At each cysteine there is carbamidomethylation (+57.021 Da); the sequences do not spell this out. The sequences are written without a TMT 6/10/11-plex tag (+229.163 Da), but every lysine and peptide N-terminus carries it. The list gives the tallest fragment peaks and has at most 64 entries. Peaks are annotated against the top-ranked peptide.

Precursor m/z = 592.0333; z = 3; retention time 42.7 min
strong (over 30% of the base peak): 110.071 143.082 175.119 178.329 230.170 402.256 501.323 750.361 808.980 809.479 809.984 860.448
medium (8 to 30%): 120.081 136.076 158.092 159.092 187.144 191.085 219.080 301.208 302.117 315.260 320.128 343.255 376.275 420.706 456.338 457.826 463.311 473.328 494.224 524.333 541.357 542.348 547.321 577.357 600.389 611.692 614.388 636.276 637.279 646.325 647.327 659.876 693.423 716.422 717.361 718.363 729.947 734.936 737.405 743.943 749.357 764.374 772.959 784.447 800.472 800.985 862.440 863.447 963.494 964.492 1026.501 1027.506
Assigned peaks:
230.170 → whole tag
175.119 → y1
860.448 → y8
343.255 → b1
716.422 → y11^2
457.826 → b4^2
614.388 → b7^2
743.943 → b10^2
693.423 → b9^2
659.876 → y10^2
315.260 → a1
547.321 → y5
542.348 → int. KPS
456.338 → b2
734.936 → b10-H2O^2
158.092 → y1-NH3
541.357 → b6-NH3^2
Proposed sequence: LITKPSEGTTLR (99%)
Modified residues: only the fixed ones
Elemental formula: C73[13C]8H142N18[15N]2O23
Monoisotopic mass: 1773.0766 Da
Precursor mass error: +0.8 ppm
Explained intensity: 30%
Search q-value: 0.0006
Taxon: Homo sapiens
Observed mass: 1773.078 Da
Order not fixed by the main ion series: T3-K4, P5-E7, G8-T9

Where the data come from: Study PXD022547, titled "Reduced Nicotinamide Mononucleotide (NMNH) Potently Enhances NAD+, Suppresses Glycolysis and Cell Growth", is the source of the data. The sample was prepared from Homo sapiens. Conditions of this sample: material: cultured cells. Peptides were produced with trypsin as the protease. Mass spectrometer: Orbitrap Fusion Lumos. Fragmentation method: HCD.